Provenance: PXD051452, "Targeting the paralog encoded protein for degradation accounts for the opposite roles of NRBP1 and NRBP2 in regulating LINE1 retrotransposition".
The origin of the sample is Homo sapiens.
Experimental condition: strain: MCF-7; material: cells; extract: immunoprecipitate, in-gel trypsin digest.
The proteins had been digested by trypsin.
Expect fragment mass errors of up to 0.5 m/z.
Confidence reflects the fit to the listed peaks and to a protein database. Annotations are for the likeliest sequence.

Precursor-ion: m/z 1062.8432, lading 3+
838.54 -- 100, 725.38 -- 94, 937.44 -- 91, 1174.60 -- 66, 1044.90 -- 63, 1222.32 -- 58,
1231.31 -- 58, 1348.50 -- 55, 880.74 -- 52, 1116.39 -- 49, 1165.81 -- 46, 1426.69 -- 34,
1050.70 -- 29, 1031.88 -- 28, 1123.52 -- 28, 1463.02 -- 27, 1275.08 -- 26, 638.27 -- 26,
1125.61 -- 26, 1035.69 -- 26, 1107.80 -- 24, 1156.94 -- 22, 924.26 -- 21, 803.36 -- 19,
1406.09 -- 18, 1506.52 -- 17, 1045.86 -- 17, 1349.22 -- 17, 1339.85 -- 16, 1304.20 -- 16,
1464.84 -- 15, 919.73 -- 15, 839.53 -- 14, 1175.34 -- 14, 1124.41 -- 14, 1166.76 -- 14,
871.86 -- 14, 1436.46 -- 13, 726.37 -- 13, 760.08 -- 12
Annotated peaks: y5 (638.27), y6 (725.38), y7 (838.54), y8 (937.44), y10 (1123.52), y13 (1426.69), b14 2+ (880.74), b19 2+ (1125.61), b20 2+ (1175.34), b22 2+ (1275.08), b23 2+ (1348.50), b24 2+ (1406.09), b23-H2O 2+ (1339.85), y6 iso1 (726.37), y7 iso1 (839.53), y10 iso1 (1124.41)
Putative peptide: Q(deam)LYEEEIRELQSQISDTSVVLSM(ox)DNSR
Conf.: long shot
Could also be: QLYEEEIRELQSQ(deam)ISDTSVVLSM(ox)DNSR (long shot); QLYEEEIRELQ(deam)SQISDTSVVLSM(ox)DNSR (long shot); QLYEEEIR(cit)ELQSQISDTSVVLSM(ox)DNSR (long shot)